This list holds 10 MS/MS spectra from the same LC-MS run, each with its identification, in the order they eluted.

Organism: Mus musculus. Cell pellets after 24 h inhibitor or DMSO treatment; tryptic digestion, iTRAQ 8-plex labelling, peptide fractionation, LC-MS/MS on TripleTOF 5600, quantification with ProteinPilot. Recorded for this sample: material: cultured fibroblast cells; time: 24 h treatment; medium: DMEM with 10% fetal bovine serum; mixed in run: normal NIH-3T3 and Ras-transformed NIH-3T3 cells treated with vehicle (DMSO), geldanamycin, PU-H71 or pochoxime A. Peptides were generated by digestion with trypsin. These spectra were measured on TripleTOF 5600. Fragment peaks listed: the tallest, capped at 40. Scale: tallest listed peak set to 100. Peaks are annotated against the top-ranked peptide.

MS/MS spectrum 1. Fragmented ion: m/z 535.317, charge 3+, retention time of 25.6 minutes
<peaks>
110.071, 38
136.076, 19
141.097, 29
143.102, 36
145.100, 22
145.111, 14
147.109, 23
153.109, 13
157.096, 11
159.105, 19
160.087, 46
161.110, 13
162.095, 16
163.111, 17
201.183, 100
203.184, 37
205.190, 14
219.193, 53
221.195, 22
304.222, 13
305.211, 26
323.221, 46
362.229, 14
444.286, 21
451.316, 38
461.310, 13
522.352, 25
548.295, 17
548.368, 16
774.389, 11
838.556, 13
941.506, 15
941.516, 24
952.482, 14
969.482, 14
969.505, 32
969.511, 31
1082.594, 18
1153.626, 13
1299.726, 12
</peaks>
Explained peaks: 451.316: y1; 969.511: b5; 305.211: whole tag; 522.352: y2; 941.516: a5; 1082.594: b6; 952.482: b5-NH3; 1153.626: b7; 461.310: b1
Suggested sequence: [+304.2054]-RFTMELAK[+304.2054], probability 98%
Molecular formula: C58[13C]14H122N18[15N]2O18S
Taxon: Mus musculus

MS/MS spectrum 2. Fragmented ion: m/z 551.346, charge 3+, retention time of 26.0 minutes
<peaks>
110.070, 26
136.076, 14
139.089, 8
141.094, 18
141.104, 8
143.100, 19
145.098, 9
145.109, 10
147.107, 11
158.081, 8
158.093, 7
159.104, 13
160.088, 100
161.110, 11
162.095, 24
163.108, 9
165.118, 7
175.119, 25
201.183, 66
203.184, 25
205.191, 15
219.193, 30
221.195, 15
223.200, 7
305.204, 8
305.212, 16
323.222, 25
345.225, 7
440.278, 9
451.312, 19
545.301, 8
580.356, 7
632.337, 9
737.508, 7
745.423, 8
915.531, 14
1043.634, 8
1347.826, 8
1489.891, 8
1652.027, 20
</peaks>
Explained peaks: 175.119: y1; 1652.027: prec; 305.212: whole tag; 915.531: y9; 632.337: y6; 745.423: y7; 545.301: y5; 158.093: y1-NH3; 737.508: b1; 345.225: y3
Suggested sequence: [+304.2054]-K[+304.2054]GLLSAEVAR, probability 90%
Molecular formula: C59[13C]14H130N20[15N]2O20
Taxon: Mus musculus

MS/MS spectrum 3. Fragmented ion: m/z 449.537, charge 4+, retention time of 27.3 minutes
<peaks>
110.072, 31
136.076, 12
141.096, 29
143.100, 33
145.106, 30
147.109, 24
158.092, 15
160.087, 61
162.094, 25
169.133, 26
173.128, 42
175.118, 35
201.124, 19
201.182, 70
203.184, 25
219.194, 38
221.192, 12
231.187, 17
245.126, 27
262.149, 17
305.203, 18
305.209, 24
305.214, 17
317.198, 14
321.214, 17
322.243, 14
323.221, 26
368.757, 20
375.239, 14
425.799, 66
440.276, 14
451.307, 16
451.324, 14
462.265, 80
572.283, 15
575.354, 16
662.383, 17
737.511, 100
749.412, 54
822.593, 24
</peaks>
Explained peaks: 737.511: b1; 462.265: y4; 425.799: b2++; 749.412: y7; 175.118: y1; 245.126: y2-NH3; 822.593: a2; 262.149: y2; 305.214: whole tag; 662.383: y6; 575.354: y5; 158.092: y1-NH3; 375.239: y3
Suggested sequence: [+304.2054]-K[+304.2054]LPVSSLSISR, probability 99%
Molecular formula: C66[13C]14H143N21[15N]2O22
Taxon: Mus musculus

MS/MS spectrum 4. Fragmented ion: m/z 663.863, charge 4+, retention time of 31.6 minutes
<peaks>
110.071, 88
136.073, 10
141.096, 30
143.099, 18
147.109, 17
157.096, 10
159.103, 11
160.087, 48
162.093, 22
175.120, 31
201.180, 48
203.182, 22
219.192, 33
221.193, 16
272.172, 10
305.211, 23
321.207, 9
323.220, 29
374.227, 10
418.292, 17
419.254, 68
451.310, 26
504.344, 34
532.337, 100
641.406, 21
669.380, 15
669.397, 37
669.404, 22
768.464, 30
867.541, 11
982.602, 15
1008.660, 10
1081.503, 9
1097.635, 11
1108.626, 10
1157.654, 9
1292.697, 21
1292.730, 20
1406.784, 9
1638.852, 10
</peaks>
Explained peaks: 532.337: b2; 110.071: imm(H); 419.254: b1; 669.397: b3; 504.344: a2; 175.120: y1; 768.464: b4; 305.211: whole tag; 641.406: a3; 1292.697: y9; 1097.635: b7-H2O; 867.541: b5; 1638.852: y12; 1108.626: y7
Suggested sequence: [+304.2054]-NLHVVFTMNPSSEGLK[+304.2054]DR, probability 99%
Molecular formula: C102[13C]14H190N32[15N]2O34S
Taxon: Mus musculus

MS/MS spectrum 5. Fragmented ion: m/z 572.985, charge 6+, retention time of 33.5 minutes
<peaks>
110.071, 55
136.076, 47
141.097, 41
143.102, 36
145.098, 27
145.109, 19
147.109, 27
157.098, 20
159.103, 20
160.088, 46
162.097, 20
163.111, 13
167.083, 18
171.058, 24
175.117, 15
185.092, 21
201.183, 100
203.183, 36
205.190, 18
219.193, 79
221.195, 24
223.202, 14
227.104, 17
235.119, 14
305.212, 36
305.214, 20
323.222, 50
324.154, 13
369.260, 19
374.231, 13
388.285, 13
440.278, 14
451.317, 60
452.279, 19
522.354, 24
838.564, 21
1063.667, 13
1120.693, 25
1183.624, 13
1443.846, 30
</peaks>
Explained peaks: 451.317: y1; 136.076: imm(Y); 305.212: whole tag; 1443.846: b8; 1120.693: b5; 522.354: y2; 838.564: b2; 369.260: b1++; 324.154: int. PPE; 1063.667: b4
Suggested sequence: [+304.2054]-K[+304.2054]TPQGPPEIYSDTQFPSLQSTAK[+304.2054], probability 90%
Molecular formula: C133[13C]21H246N37[15N]3O47
Taxon: Mus musculus

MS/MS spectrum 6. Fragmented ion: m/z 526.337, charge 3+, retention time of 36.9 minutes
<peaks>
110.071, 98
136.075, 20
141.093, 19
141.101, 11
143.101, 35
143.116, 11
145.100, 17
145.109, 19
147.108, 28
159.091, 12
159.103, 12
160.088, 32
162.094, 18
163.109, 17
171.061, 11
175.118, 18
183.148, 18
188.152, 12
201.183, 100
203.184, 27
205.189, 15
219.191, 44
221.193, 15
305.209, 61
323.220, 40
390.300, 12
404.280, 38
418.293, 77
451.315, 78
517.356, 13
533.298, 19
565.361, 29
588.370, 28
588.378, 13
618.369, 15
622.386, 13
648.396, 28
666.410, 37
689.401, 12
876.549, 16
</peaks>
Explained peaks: 110.071: imm(H); 451.315: y1; 418.293: b1; 305.209: whole tag; 666.410: b3; 565.361: b2; 648.396: b3-H2O; 876.549: b5; 588.378: y2; 390.300: a1
Suggested sequence: [+304.2054]-IFTPLLHK[+304.2054], probability 99%
Molecular formula: C62[13C]14H125N17[15N]2O16

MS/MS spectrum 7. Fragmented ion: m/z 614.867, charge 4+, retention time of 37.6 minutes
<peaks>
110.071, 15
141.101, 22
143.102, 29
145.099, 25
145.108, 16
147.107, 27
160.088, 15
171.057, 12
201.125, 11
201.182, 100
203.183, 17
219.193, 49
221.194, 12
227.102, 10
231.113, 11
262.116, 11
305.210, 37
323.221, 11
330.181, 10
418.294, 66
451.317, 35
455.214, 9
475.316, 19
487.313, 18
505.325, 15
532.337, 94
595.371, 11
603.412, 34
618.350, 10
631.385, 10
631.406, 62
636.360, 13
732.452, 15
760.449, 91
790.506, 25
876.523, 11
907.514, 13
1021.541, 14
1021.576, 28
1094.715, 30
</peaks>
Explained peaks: 532.337: b3; 760.449: b5; 418.294: b1; 631.406: b4; 305.210: whole tag; 451.317: y1; 603.412: a4; 1094.715: y4; 475.316: b2; 732.452: a5; 907.514: b6; 262.116: int. FN
Suggested sequence: [+304.2054]-LGGVEFNIDLPNK[+304.2054]K[+304.2054], probability 99%
Molecular formula: C91[13C]21H186N27[15N]3O30
Taxon: Mus musculus

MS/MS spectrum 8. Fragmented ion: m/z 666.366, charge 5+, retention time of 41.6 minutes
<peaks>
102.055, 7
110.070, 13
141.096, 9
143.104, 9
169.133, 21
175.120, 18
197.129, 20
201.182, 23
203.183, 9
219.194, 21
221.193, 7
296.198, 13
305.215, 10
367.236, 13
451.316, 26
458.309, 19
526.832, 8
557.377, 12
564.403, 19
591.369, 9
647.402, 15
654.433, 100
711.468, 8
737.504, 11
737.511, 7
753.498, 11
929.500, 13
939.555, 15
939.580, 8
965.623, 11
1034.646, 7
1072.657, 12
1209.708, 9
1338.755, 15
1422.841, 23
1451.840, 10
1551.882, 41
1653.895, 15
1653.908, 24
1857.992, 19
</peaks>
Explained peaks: 654.433: y6; 1653.908: b9; 169.133: int. VP-CO; 197.129: int. VP; 458.309: y4; 1857.992: b11; 175.120: y1; 939.555: y9; 1338.755: b6; 367.236: int. PVVA; 929.500: b11++; 110.070: imm(H); 296.198: int. VPV; 1072.657: b4; 557.377: y5; 753.498: y7; 1451.840: b7; 305.215: whole tag; 1209.708: b5; 737.511: b1; 102.055: imm(E)
Suggested sequence: [+304.2054]-K[+304.2054]TFSHELSDFGLESTTGEVPVVAIR, probability 99%
Molecular formula: C135[13C]14H239N37[15N]2O46
Taxon: Mus musculus

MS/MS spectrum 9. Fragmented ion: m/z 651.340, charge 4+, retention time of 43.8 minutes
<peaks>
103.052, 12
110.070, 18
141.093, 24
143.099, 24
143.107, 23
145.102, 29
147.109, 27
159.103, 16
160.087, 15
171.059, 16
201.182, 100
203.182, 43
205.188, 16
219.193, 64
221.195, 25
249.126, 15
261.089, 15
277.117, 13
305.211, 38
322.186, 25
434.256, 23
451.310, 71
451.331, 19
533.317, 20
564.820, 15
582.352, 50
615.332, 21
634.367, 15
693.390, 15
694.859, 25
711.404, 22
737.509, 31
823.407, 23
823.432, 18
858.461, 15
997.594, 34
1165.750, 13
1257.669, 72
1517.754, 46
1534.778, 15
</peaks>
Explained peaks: 1257.669: b5; 451.310: y1; 582.352: y2; 1517.754: b7; 305.211: whole tag; 997.594: b3; 737.509: b1; 694.859: b6++; 823.407: b8++; 711.404: y3; 564.820: b4++; 693.390: y3-H2O; 858.461: y4
Suggested sequence: [+304.2054]-K[+304.2054]MEMEMEQVFEMK[+304.2054], probability 99%
Molecular formula: C92[13C]21H188N25[15N]3O32S4
Taxon: Mus musculus

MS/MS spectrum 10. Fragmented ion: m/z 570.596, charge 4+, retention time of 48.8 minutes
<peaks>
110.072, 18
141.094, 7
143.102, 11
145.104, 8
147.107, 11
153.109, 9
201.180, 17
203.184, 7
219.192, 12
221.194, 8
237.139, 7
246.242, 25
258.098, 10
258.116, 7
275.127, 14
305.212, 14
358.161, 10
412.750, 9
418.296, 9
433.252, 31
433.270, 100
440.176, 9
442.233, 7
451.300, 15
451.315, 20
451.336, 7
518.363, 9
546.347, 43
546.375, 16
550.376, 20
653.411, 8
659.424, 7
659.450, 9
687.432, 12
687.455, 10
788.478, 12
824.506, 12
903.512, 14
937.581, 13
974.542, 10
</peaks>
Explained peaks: 433.270: b1; 546.347: b2; 451.315: y1; 550.376: y2; 110.072: imm(H); 305.212: whole tag; 903.512: b5; 937.581: y5; 788.478: b4; 824.506: y4; 687.455: y3; 358.161: int. LED; 974.542: b6; 659.450: b3; 412.750: y4++; 518.363: a2; 653.411: y9++
Suggested sequence: [+304.2054]-QILEDAAALIIHHVK[+304.2054], probability 99%
Molecular formula: C90[13C]14H175N27[15N]2O27
Taxon: Mus musculus